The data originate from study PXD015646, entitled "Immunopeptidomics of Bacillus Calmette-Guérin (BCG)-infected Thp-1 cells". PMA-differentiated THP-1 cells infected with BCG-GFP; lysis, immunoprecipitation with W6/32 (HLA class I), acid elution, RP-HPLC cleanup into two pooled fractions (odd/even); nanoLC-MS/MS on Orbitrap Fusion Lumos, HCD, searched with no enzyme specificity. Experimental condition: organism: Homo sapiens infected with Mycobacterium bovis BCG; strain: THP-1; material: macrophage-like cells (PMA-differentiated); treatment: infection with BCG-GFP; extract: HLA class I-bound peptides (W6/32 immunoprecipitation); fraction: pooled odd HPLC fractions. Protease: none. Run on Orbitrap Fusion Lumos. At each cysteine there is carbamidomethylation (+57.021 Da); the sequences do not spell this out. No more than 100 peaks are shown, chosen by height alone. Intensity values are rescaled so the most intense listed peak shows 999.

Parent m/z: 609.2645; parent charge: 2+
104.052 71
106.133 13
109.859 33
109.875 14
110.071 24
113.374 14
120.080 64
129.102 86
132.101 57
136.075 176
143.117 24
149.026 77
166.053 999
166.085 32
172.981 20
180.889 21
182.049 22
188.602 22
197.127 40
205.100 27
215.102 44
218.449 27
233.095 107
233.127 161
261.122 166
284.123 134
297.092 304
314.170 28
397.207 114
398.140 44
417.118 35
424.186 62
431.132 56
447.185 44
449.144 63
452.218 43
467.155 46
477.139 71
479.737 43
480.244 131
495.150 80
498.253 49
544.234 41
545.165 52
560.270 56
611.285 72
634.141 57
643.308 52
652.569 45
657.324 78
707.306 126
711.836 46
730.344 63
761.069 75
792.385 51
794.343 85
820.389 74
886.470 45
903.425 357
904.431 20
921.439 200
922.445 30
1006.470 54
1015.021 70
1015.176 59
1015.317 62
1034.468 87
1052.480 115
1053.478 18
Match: YPYPGELTMM(+15.99) (confident, 99%)
Mods: oxidation on M10; Chemical formula: C55H80N10O17S2; Monoisotopic mass: 1216.5144 Da; Mass error: +0.0 ppm; Source protein: PR domain zinc finger protein 1 (PRDM1, O75626); Location: 210-219; Residues the ladder does not order: Y1-P2, P4-E6
Peak labels:
  166.053 y1
  297.092 y2
  398.140 y3
  794.343 y7
  261.122 b2
  424.186 b3
  707.306 b6
  820.389 b7
  921.439 b8
  1052.480 b9
  233.095 y2-64
  730.344 y7-64
  903.425 b8-18
  1034.468 b9-18
  233.127 a2
  284.123 internal-PGE
  397.207 internal-PGEL
  447.185 internal-YPGE
  498.253 internal-PGELT
  657.324 internal-PYPGEL
  104.052 imm(M)
  136.075 imm(Y)
  904.431 b8-18 13C
  922.445 b8 13C
  1053.478 b9 13C